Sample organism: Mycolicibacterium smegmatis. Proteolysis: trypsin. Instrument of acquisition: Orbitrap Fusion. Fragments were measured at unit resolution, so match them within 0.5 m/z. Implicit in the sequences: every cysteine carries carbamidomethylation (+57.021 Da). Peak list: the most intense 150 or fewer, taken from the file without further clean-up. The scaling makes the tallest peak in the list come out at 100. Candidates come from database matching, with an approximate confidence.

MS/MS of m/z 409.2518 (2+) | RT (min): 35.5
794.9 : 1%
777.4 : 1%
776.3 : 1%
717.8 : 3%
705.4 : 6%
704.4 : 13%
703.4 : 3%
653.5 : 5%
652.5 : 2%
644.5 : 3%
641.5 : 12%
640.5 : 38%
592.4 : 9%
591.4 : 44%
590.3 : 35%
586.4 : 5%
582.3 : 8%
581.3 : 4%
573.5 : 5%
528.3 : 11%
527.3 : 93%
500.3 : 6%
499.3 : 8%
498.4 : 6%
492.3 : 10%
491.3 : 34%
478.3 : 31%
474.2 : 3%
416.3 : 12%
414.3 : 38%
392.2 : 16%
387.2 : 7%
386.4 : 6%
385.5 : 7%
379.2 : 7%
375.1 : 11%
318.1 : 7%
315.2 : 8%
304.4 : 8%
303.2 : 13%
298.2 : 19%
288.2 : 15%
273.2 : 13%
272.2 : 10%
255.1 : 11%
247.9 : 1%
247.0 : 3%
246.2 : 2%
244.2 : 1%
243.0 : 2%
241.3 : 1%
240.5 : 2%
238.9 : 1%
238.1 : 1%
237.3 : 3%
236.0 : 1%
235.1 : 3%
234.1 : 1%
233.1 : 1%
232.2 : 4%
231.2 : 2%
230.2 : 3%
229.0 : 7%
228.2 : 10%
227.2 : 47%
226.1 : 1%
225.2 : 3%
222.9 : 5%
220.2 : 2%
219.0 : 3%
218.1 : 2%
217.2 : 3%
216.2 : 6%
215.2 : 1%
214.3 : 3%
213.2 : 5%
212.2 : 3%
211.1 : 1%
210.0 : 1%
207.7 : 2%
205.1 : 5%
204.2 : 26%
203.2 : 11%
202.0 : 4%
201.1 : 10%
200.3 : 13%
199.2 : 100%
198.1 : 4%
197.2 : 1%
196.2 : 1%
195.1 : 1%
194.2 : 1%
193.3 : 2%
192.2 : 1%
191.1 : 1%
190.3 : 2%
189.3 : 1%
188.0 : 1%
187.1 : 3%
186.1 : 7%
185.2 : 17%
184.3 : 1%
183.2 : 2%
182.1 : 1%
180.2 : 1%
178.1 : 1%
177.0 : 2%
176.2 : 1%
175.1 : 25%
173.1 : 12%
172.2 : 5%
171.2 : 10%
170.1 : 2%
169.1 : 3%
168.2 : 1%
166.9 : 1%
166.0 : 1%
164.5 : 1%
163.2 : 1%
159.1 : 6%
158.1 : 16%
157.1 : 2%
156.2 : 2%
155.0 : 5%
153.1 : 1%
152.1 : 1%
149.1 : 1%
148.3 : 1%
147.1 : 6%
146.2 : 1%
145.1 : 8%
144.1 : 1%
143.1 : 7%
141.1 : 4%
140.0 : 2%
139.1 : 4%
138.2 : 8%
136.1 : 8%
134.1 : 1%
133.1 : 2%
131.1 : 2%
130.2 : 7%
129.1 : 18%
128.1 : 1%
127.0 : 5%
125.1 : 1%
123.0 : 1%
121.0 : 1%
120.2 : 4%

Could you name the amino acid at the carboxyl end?
Residue: arginine (R).

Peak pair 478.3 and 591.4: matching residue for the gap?
The interval measures 113.1 and matches leucine or isoleucine (L/I), residue mass 113.1.

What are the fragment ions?
| m/z | ion |
|---|---|
| 175.1 | y1 |
| 232.2 | y2 |
| 379.2 | y3 |
| 478.3 | y4 |
| 591.4 | y5 |
| 704.4 | y6 |
| 227.2 | b2 |
| 586.4 | b5 |
| 158.1 | y1-NH3 |
| 199.2 | a2 |
| 592.4 | y5 isotope |
| 705.4 | y6 isotope |

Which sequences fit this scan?
ILIVM[Oxidation]GR - near certain

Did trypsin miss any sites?
None.

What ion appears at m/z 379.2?
The annotation at m/z 379.2 is y3, which stands for the last 3 residues (MGR), charge 1+.